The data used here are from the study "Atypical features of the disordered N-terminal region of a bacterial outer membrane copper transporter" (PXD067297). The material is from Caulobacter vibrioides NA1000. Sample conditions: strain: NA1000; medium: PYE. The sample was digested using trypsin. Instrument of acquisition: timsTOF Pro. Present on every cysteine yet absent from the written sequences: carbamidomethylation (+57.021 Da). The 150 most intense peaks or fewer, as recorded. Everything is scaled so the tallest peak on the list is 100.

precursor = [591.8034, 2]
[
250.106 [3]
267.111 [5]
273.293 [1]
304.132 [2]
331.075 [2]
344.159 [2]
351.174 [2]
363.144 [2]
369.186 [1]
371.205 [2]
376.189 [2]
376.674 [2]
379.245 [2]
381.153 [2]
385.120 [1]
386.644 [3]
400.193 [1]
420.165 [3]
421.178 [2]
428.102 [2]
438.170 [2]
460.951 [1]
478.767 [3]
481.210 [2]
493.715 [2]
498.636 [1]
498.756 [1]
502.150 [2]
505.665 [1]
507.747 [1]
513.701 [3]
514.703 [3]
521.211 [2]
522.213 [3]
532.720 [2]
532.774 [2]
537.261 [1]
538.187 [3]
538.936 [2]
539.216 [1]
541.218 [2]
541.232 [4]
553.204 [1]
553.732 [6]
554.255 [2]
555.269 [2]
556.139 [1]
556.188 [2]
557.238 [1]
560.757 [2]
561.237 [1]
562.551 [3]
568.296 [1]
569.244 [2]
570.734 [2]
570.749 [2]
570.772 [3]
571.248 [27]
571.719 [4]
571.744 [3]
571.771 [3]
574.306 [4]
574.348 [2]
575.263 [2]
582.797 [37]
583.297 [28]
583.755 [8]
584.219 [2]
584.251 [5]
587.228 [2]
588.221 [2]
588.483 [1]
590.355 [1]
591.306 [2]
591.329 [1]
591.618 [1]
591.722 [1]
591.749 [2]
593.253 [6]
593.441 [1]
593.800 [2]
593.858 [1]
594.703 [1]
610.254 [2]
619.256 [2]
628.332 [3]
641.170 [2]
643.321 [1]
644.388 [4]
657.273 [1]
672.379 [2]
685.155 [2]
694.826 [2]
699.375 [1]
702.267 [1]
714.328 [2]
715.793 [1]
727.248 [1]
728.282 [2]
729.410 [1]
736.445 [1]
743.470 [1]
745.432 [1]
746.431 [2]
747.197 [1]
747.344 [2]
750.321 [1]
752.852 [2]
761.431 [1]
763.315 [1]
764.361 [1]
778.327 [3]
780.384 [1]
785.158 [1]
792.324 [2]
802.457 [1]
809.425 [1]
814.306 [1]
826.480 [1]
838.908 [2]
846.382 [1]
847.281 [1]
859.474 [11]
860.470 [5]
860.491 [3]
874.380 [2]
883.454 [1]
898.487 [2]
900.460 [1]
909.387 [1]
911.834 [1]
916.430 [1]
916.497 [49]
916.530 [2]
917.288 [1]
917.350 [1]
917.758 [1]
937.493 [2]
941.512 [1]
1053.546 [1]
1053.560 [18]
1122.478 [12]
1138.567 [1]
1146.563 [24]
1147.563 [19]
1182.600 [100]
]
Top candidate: EHGGGTAWIVR [almost certain]
Molecular formula: C52H79N17O15; Monoisotopic mass: 1181.5942 Da; Precursor mass error: -1.6 ppm; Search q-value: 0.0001; Source protein: Copper resistance protein B (CCNA_01016, A0A0H3C699); Stretches of unproven order: W8-R11
Labelled peaks: 644.388 y5, 745.432 y6, 802.457 y7, 859.474 y8, 916.497 y9, 1053.560 y10, 267.111 b2, 381.153 b4, 438.170 b5, 539.216 b6, 610.254 b7, 898.487 y9-H2O, 363.144 b4-H2O, 420.165 b5-H2O, 521.211 b6-H2O, 778.327 b8-H2O, 582.797 precursor-H2O++, 1182.600 precursor, 371.205 int AWI, 583.297 precursor-H2O++ M+1, 860.470 y8 M+1